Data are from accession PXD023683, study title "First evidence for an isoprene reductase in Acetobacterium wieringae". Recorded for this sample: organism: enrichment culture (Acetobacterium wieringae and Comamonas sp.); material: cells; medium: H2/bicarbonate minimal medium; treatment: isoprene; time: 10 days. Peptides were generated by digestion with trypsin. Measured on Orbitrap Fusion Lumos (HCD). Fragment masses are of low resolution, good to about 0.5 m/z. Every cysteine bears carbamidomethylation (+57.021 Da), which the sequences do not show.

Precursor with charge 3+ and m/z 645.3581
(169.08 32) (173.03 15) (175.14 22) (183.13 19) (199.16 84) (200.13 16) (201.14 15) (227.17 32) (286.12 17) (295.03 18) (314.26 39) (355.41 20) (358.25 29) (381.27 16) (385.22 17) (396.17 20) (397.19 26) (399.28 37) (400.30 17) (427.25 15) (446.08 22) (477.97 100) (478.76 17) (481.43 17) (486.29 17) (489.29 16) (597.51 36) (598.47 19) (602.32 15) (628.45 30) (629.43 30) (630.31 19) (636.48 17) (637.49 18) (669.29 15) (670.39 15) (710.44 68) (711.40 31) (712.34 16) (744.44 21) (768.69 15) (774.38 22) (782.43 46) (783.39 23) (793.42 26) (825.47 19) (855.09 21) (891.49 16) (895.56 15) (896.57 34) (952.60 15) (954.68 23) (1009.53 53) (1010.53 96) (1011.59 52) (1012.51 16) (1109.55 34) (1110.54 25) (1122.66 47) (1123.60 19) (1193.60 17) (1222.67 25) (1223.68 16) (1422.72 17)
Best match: LITAIAELVNADPTLHDK 0.99
Mass error: +0.2 ppm | Intensity explained: 35% | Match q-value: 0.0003
Labelled peaks: [(199.16, "a2"), (227.17, "b2"), (381.27, "b4-H2O or y3-H2O"), (399.28, "b4 or y3"), (710.44, "y6"), (711.40, "y6 isotope"), (768.69, "b15(2+) or y14(2+)"), (825.47, "y7"), (896.57, "y8"), (1010.53, "y9"), (1011.59, "y9 isotope"), (1109.55, "y10"), (1110.54, "y10 isotope"), (1222.67, "y11"), (1223.68, "y11 isotope"), (1422.72, "y13 or b14")]